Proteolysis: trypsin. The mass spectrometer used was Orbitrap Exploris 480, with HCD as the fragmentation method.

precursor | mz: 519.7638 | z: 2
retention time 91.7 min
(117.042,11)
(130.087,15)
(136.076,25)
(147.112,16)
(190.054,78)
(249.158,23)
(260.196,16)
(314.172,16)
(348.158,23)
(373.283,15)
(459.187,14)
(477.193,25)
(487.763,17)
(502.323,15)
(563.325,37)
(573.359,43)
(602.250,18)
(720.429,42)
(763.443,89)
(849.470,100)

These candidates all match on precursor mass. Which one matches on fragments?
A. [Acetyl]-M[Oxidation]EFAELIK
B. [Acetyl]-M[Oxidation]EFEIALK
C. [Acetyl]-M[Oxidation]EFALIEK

A fits best. Tally of matched b and y ions: 8 for A, 6 for B and 6 for C.

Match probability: 99%
Interpreted peaks: 130.09 -> y1-NH3; 147.11 -> y1; 190.05 -> b1; 260.20 -> y2; 314.17 -> int(AEL); 373.28 -> y3; 487.76 -> parent-CH4SO++; 502.32 -> y4; 573.36 -> y5; 720.43 -> y6; 849.47 -> y7